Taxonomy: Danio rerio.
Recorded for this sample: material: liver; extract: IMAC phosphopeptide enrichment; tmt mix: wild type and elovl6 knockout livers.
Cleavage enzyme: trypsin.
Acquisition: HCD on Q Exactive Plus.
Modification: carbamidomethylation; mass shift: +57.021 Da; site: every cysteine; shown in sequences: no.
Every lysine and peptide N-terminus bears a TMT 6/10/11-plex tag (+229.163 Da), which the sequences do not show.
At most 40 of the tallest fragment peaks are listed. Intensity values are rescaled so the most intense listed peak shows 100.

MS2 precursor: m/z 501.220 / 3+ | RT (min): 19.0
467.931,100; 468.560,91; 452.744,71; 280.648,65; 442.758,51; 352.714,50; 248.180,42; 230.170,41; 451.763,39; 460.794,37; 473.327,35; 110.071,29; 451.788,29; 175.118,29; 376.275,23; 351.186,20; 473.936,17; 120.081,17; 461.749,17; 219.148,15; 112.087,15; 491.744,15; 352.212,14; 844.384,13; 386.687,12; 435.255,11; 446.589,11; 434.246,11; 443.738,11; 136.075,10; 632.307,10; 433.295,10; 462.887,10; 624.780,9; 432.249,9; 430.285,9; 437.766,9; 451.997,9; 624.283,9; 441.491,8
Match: MAMS(+79.97)PDGGRDR
Estimated probability: 90%
Backbone bonds with an ion: 4 of 10; Protein match: Zinc finger CCCH domain-containing protein 18 (zc3h18, Q1LUE5); Observed mass: 1500.638 Da
Identified fragments:
mz,ion
175.12,y1
280.65,y5++
386.69,y7++
432.25,b2
632.31,b4-H3PO4
844.38,b6-H3PO4
468.56,prec-H3PO4+++
112.09,imm R-NH3
230.17,whole tag